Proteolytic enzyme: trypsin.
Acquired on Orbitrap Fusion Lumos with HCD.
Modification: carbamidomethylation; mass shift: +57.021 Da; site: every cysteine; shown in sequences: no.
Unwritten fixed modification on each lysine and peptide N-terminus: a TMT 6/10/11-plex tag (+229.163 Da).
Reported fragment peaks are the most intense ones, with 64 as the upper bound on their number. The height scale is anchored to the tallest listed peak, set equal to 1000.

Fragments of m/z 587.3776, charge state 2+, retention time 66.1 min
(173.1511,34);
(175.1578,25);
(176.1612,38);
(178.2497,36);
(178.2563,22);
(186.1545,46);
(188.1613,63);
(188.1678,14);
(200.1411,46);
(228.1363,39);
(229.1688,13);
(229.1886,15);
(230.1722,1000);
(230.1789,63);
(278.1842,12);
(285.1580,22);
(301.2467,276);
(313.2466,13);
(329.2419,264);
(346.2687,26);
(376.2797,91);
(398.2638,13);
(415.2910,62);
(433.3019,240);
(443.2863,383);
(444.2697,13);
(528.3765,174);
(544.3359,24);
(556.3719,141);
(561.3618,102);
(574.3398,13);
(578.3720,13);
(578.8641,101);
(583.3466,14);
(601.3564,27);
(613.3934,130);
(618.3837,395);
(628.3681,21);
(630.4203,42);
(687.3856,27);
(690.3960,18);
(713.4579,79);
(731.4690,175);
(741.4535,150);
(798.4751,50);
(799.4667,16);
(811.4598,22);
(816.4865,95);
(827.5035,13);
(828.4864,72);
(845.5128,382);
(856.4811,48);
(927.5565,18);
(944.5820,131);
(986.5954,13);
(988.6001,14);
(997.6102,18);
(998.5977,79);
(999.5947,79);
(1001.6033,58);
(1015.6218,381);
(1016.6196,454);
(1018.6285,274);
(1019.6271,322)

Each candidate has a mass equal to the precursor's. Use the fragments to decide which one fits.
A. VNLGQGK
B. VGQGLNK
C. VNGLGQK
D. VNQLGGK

A (VNLGQGK).

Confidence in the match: secure
Labelled peaks: int. NL-CO at 200.1411, int. NL at 228.1363, tag ion at 230.1722, int. NLG at 285.1580, a1 at 301.2467, b1 at 329.2419, y1 at 376.2797, a2 at 415.2910, y2 at 433.3019, b2 at 443.2863, a3 at 528.3765, y3-NH3 at 544.3359, b3 at 556.3719, y3 at 561.3618, precursor-H2O++ at 578.3720, precursor-NH3++ at 578.8641, y4-NH3 at 601.3564, b4 at 613.3934, y4 at 618.3837, a5 at 713.4579, y5 at 731.4690, b5 at 741.4535, b6 at 798.4751, y6-NH3 at 828.4864, y6 at 845.5128